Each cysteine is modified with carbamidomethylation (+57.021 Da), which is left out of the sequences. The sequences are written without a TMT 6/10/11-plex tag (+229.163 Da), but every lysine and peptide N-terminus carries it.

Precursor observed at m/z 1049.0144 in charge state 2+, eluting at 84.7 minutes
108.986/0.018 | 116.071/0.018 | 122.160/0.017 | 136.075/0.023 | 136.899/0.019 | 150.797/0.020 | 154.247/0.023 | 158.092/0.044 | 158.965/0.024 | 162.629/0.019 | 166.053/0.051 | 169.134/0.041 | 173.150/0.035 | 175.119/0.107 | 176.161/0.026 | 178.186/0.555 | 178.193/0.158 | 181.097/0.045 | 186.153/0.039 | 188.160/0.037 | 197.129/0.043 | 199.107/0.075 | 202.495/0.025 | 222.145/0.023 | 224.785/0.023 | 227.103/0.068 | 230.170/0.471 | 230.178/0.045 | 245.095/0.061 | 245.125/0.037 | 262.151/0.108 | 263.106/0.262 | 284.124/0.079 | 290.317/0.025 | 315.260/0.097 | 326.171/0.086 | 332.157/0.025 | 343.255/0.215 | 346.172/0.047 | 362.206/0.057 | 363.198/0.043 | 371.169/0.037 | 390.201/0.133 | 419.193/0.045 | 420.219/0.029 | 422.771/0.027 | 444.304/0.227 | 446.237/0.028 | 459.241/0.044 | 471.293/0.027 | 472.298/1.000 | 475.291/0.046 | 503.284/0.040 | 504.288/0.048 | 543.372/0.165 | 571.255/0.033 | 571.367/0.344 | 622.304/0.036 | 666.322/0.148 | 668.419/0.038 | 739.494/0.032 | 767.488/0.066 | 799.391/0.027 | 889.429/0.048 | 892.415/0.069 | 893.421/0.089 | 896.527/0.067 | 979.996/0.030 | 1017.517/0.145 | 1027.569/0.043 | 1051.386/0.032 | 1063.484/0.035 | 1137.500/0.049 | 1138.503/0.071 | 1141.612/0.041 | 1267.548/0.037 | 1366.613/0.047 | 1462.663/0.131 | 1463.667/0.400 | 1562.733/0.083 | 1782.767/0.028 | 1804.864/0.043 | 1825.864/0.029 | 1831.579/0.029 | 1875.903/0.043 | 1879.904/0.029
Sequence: LEVPVEMNPEGYM[Oxidation]TSR
P(correct): 98%
PTMs: oxidation on M13
Elemental formula: C87[13C]4H146N21[15N]O30S2
Share of listed intensity explained: 51%
Cleavages seen: 11 of 15
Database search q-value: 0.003
Protein: Basal cell adhesion molecule (BCAM, P50895)
Location: 192-207
Order not shown by the fragments: P9-M13
Fragment matches:
y1 175.119
y2 262.151
y3 363.198
b1 343.255
b2 472.298
b3 571.367
b4 668.419
b5 767.488
b6 896.527
b7 1027.569
b8 1141.612
y1-NH3 158.092
y2-NH3 245.125
y3-NH3 346.172
y4-CH4SO 446.237
y6-CH4SO 666.322
y8-CH4SO 892.415
y10-CH4SO 1137.500
y13-CH4SO 1462.663
a1 315.260
a2 444.304
a3 543.372
a5 739.494
internal-PEG 284.124
internal-EVP 326.171
internal-PVEMN 571.255
imm Y 136.075
tag ion 230.170

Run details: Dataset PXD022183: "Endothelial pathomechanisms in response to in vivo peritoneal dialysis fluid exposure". Taxon: Homo sapiens. Enzyme used for proteolysis: trypsin. Acquisition: HCD on Q Exactive.